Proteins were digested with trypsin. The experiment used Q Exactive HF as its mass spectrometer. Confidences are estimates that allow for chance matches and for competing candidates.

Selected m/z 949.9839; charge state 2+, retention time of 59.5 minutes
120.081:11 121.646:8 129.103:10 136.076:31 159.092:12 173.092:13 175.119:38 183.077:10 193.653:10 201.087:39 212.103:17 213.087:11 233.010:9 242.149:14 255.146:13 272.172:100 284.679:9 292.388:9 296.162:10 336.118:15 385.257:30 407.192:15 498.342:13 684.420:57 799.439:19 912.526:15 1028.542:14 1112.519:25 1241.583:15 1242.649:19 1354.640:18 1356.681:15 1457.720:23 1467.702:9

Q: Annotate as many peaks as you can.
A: 175.119 y1, 272.172 y2, 385.257 y3, 498.342 y4, 684.420 y5, 799.439 y6, 912.526 y7, 1242.649 y10, 1356.681 y11, 1457.720 y12, 201.087 b2, 255.146 y2-NH3, 183.077 b2-H2O, 296.162 b3-H2O, 173.092 a2, 242.149 internal IQ, 159.092 imm. W

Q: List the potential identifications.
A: EAIQTNSQDLDWLIPR
Assignment confidence: firm, 99%

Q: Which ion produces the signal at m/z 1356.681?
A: m/z 1356.681 is assigned as y11, that is, the last 11 residues (NSQDLDWLIPR), charge 1+.

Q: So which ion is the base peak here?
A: m/z 272.172, ion y2, the last 2 residues (PR), charge 1+.

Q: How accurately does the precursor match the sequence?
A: A theoretical m/z of 949.9840 puts the error at -0.1 ppm.